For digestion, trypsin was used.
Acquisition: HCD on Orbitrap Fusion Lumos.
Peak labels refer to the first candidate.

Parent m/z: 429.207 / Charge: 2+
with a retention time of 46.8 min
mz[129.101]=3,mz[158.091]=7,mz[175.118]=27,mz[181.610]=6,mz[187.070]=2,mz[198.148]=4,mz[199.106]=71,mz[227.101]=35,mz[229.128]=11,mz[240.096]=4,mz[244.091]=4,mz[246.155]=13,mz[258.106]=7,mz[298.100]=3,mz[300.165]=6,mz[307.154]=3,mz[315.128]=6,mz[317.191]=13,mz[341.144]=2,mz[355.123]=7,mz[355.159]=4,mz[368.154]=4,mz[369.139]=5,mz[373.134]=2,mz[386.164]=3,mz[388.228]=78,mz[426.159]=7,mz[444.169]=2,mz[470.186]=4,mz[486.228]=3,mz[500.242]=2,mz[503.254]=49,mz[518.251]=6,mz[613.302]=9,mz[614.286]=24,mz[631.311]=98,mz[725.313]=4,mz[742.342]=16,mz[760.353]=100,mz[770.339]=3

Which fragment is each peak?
{"y1 +R": 175.118, "y2 +A": 246.155, "y3 +A": 317.191, "y4 +A": 388.228, "y5 +D": 503.254, "y6 +Q": 631.311, "y7 +E": 760.353, "b2 +PE": 227.101, "b3 +Q": 355.159, "b4 +D": 470.186, "y1-NH3": 158.091, "y2-NH3": 229.128, "y3-NH3": 300.165, "y5-NH3": 486.228, "y6-H2O": 613.302, "y6-NH3": 614.286, "y6-H2O++": 307.154, "y7-H2O": 742.342, "a2": 199.106, "DA internal": 187.070, "EQ-H2O internal": 240.096, "QD internal": 244.091, "EQ internal": 258.106, "QDA internal": 315.128, "EQD-H2O internal": 355.123, "EQD internal": 373.134, "QDAA internal": 386.164, "EQDA internal": 444.169}

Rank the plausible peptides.
PEQDAAAR (99%)

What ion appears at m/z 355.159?
For m/z 355.159, the assignment is b3: the first 3 residues (PEQ), charge 1+.

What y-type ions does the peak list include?
y1, y2, y3, y4, y5, y6 and y7.

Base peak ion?
The peak at m/z 760.353 belongs to y7, i.e. the last 7 residues (EQDAAAR), charge 1+.